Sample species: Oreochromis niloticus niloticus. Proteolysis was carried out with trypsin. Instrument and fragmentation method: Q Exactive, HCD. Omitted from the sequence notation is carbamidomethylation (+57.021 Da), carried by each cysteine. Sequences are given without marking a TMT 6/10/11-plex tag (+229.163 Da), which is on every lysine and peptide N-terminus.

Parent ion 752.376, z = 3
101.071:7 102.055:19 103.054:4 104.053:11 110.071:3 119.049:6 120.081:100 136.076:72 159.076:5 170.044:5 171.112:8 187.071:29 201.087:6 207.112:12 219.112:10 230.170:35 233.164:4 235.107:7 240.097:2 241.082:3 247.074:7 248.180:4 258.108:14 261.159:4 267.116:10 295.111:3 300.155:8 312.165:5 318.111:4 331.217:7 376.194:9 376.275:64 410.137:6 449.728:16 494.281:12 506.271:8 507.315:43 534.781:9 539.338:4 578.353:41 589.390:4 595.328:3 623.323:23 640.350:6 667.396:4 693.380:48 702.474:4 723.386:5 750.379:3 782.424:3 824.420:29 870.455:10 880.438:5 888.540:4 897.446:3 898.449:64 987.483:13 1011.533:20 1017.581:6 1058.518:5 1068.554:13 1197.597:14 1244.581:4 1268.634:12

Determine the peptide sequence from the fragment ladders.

At charge 3+, a precursor m/z of 752.376 gives a neutral mass of 2254.106 Da.

For the y series, read from the C-terminus and start from water plus a proton (19.018):
y1 376.275: +357.257 = K(+229.16)
y2 507.315: +131.040 = M
y3 578.353: +71.038 = A
y4 693.380: +115.027 = D
y5 824.420: +131.040 = M
y6 987.483: +163.063 = Y
y7 1058.518: +71.035 = A
y? 1244.581: +186.063 = a gap that could be W, or A + D, or E + G
Subtract the last y ion from the whole peptide (MH+): 1010.53 = a stretch of undetermined residues

b ions in order from the N-terminus, measured from a proton (1.007):
b1 331.217: +330.210 = T with the terminal +229.16
b2 494.281: +163.064 = Y
b3 623.323: +129.042 = E
b5 898.449: +275.126 = a gap that could be F + Q
b6 1011.533: +113.084 = L/I
b7 1068.554: +57.021 = G
b8 1197.597: +129.043 = E
b9 1268.634: +71.037 = A

Combined: TYE<gap 275.126>LGEAYMDAMK. These steps give only the mass of each gap. Read L as L or I.

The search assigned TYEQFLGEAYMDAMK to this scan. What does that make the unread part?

Gap 275.126 -> QF (275.127)
Peptide mass: 2254.106 Da (calculated).

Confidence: 0.99
Labelled peaks: 376.275 (y1), 507.315 (y2), 578.353 (y3), 693.380 (y4), 824.420 (y5), 987.483 (y6), 1058.518 (y7), 1244.581 (y9), 331.217 (b1), 494.281 (b2), 623.323 (b3), 898.449 (b5), 1011.533 (b6), 1068.554 (b7), 1197.597 (b8), 1268.634 (b9), 880.438 (b5-H2O), 595.328 (a3), 870.455 (a5), 159.076 (int(GE-CO)), 171.112 (int(LG)), 187.071 (int(GE)), 201.087 (int(EA)), 207.112 (int(AY-CO)), 233.164 (int(FL-CO)), 235.107 (int(AY)), 240.097 (int(EQ-H2O)), 247.074 (int(MD)), 258.108 (int(EQ)), 261.159 (int(FL)), 267.116 (int(YM-CO)), 295.111 (int(YM)), 300.155 (int(LGE)), 318.111 (int(MDA)), 410.137 (int(YMD)), 101.071 (immonium Q), 102.055 (immonium E), 104.053 (immonium M), 120.081 (immonium F), 136.076 (immonium Y), 230.170 (tag ion)